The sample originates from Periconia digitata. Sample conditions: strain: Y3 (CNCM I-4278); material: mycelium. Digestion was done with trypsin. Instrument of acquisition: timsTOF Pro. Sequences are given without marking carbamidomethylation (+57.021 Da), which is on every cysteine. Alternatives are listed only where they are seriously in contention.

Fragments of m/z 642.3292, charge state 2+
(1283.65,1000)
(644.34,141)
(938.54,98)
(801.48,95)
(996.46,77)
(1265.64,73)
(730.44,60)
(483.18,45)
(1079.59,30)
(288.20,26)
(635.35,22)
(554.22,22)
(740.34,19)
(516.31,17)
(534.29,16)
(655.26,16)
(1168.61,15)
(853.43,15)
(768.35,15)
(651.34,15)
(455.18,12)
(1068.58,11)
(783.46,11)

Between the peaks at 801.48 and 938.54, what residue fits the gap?
It works out to 137.06, which fits histidine (H) (residue mass 137.06).

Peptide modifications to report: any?
None to report.

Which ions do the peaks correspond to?
y(2) 288.20, a(4) 455.18, b(4) 483.18, y(4) 516.31, y(9)^2+ 534.29, b(5) 554.22, b(6) 655.26, y(6) 730.44, b(7) 768.35, y(7)-H2O 783.46, y(7) 801.48, y(8) 938.54, b(9) 996.46, y(10) 1168.61, precursor 1283.65

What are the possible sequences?
DTEHATLLDLR (99%)